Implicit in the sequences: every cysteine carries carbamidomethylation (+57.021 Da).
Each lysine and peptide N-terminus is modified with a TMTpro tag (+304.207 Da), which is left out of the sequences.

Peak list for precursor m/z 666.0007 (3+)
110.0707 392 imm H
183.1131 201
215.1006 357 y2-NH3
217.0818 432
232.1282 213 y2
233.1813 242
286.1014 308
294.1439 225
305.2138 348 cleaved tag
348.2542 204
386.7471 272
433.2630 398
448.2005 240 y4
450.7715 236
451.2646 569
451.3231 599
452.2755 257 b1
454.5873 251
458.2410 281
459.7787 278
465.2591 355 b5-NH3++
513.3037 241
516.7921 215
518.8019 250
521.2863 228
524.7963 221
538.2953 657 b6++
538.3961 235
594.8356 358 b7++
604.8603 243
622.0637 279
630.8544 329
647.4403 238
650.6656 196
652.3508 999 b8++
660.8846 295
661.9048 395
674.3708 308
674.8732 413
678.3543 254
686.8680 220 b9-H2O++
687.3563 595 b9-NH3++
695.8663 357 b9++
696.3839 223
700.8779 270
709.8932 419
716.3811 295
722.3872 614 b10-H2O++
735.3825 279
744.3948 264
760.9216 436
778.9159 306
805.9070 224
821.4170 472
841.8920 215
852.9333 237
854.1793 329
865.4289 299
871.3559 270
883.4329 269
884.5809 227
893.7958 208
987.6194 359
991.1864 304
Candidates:
#1 FR(cit)ISHELDSASSEVN (prob. 0.30)
#2 other (prob. 0.70)
Precursor neutral mass: 1994.980 Da

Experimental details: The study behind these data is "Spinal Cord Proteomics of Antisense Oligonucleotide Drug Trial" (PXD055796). In terms of species, the sample is from Homo sapiens. Conditions of this sample: run type: fraction series; material: spinal cord tissue; extract: high-pH reversed-phase peptide fraction; fraction: 57. Protein cleavage by trypsin. Note that the data were acquired on Orbitrap Astral with HCD fragmentation.